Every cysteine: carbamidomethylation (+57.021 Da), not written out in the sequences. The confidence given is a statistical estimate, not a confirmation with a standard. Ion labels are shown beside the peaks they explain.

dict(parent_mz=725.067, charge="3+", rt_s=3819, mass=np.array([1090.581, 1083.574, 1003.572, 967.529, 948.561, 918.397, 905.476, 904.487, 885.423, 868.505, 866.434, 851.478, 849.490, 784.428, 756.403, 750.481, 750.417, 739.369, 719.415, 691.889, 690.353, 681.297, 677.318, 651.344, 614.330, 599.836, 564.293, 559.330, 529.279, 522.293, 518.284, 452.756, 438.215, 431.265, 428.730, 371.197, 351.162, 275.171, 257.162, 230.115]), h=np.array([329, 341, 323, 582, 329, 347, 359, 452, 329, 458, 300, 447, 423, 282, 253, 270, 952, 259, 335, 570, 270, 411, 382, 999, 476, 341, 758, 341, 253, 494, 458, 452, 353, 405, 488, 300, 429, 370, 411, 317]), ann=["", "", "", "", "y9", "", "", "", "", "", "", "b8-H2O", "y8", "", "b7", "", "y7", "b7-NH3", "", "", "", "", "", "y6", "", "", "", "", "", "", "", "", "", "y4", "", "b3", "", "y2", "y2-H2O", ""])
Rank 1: LQEAGKELQEVVVVGYGVQK - highly likely
Molecular formula: C97H161N25O31
Intensity explained: 31%
Backbone bonds with an ion: 8 of 19
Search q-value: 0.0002
Protein match: TonB-linked outer membrane protein, SusC/RagA family (SAMN05444388_11366, A0A1M5UA12)
Protein's organism: Flavobacterium johnsoniae
Precursor neutral mass: 2172.179 Da

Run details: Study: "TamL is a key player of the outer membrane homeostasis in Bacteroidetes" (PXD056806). Taxon: Flavobacterium johnsoniae. Experimental condition: medium: CYE medium. enzyme=trypsin. Mass spectrometer used: timsTOF Pro.